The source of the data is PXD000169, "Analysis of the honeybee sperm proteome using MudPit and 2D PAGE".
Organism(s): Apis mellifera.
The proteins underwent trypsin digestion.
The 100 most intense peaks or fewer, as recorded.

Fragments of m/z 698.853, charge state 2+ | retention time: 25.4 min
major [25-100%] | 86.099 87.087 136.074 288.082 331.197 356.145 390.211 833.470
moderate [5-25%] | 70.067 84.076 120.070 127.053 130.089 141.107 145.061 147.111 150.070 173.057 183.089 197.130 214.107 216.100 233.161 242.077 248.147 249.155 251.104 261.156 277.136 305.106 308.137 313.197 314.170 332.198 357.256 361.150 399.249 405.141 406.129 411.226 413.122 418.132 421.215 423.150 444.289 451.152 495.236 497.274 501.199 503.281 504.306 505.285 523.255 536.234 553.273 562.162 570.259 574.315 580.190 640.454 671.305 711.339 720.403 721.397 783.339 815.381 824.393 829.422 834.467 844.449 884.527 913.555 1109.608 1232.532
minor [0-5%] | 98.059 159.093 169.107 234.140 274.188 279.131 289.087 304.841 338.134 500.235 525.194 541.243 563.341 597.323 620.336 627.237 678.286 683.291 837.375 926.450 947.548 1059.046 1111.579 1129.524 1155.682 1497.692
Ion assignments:
147.111  y1
234.140  y2
331.197  y3
444.289  y4
720.403  y6
833.470  y7
1109.608  y9
173.057  b2
288.082  b3
451.152  b4
824.393  b7
130.089  y1-NH3
313.197  y3-H2O
314.170  y3-NH3
145.061  a2
423.150  a4
233.161  int(IF-CO)
261.156  int(IF)
503.281  int(IIFE)
70.067  imm(P)
86.099  imm(L/I)
136.074  imm(Y)
289.087  b3 isotope
332.198  y3 isotope
721.397  y6 isotope
834.467  y7 isotope
Assignment: DGDYIIFELPSK
Confidence: confident
Mods: none
Calculated monoisotopic mass: 1395.6922 Da
Backbone bonds with an ion: 10 of 11
From protein: Uncharacterized protein LOC107964671 (LOC107964671, A0A7M7L547)
Cleavage: one end was not made by the enzyme